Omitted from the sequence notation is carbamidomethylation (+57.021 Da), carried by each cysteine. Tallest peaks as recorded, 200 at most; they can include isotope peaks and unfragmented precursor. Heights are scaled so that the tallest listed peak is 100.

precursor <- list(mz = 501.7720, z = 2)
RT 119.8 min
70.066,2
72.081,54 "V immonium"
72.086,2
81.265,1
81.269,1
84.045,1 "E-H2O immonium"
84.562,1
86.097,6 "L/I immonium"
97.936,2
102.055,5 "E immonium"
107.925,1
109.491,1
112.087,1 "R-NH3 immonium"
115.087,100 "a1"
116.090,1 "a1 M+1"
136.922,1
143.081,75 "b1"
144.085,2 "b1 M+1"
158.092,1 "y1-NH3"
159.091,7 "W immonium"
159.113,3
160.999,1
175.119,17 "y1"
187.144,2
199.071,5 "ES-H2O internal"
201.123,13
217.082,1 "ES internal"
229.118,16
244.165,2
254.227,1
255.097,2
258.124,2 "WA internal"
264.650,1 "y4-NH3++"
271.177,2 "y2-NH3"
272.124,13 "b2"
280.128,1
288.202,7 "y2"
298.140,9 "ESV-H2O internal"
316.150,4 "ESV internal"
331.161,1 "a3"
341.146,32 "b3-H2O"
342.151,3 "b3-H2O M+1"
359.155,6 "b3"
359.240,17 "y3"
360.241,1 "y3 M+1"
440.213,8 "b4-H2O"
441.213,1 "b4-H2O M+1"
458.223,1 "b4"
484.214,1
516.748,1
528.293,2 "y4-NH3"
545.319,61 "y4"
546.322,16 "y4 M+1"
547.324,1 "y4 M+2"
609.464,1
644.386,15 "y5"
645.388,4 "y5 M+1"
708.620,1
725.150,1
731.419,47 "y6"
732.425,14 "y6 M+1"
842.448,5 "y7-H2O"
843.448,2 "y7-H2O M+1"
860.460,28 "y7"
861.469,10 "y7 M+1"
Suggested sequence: (+43.01)-VESVWALR, probability 85%
Modifications: carbamylation on the N-terminus | Molecular formula: C45H71N13O13 | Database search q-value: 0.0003 | Source protein: Vitellogenin (NEMVEDRAFT_v1g205229, A7S177) | Position in protein: 596-603 | Species: Nematostella vectensis | Neutral mass: 1001.529 Da | Order not shown by the fragments: none

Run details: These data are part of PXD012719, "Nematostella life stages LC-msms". The sample is from Nematostella vectensis. Digestion protease: trypsin. Fragmentation: HCD; instrument: Q Exactive.